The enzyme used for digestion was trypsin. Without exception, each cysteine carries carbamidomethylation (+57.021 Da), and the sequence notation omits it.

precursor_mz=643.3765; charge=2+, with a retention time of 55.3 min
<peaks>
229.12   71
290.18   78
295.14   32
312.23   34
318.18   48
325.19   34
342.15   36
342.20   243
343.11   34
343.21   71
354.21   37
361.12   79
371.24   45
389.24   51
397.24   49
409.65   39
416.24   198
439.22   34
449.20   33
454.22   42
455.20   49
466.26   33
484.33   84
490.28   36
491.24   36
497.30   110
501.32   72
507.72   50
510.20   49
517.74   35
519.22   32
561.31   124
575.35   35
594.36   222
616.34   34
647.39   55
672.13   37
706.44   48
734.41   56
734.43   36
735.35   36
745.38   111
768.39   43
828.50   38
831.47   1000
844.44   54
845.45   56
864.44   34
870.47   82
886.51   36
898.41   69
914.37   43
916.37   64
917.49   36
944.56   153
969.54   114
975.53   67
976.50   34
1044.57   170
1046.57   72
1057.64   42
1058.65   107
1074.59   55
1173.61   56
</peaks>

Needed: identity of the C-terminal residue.
Arginine, written R.

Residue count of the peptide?
It has 11 residues.

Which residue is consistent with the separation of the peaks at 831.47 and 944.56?
A residue mass of 113.08, that of leucine or isoleucine (L/I), matches the observed gap of 113.09.

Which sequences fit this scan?
VEILPSYIPVR
Conf.: almost certain
Alternative assignments: n/a

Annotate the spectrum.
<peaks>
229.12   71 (b2)
290.18   78 (n/a)
295.14   32 (n/a)
312.23   34 (n/a)
318.18   48 (n/a)
325.19   34 (n/a)
342.15   36 (n/a)
342.20   243 (b3)
343.11   34 (n/a)
343.21   71 (n/a)
354.21   37 (y3-NH3)
361.12   79 (n/a)
371.24   45 (y3)
389.24   51 (n/a)
397.24   49 (n/a)
409.65   39 (n/a)
416.24   198 (y7++)
439.22   34 (n/a)
449.20   33 (n/a)
454.22   42 (n/a)
455.20   49 (n/a)
466.26   33 (n/a)
484.33   84 (y4)
490.28   36 (n/a)
491.24   36 (n/a)
497.30   110 (n/a)
501.32   72 (n/a)
507.72   50 (n/a)
510.20   49 (n/a)
517.74   35 (n/a)
519.22   32 (n/a)
561.31   124 (n/a)
575.35   35 (n/a)
594.36   222 (n/a)
616.34   34 (n/a)
647.39   55 (y5)
672.13   37 (n/a)
706.44   48 (n/a)
734.41   56 (y6)
734.43   36 (n/a)
735.35   36 (n/a)
745.38   111 (n/a)
768.39   43 (n/a)
828.50   38 (n/a)
831.47   1000 (y7)
844.44   54 (n/a)
845.45   56 (n/a)
864.44   34 (n/a)
870.47   82 (n/a)
886.51   36 (n/a)
898.41   69 (n/a)
914.37   43 (n/a)
916.37   64 (n/a)
917.49   36 (n/a)
944.56   153 (y8)
969.54   114 (n/a)
975.53   67 (n/a)
976.50   34 (n/a)
1044.57   170 (n/a)
1046.57   72 (n/a)
1057.64   42 (y9)
1058.65   107 (n/a)
1074.59   55 (n/a)
1173.61   56 (n/a)
</peaks>

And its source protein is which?
Gamma-tubulin complex component 4 (TUBGCP4, Q9UGJ1), residues 261 to 271.

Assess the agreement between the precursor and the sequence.
Computed m/z 643.3794, giving -4.5 ppm error.

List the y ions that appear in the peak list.
y3, y4, y5, y6, y7, y8 and y9.

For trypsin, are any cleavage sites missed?
Count: 0.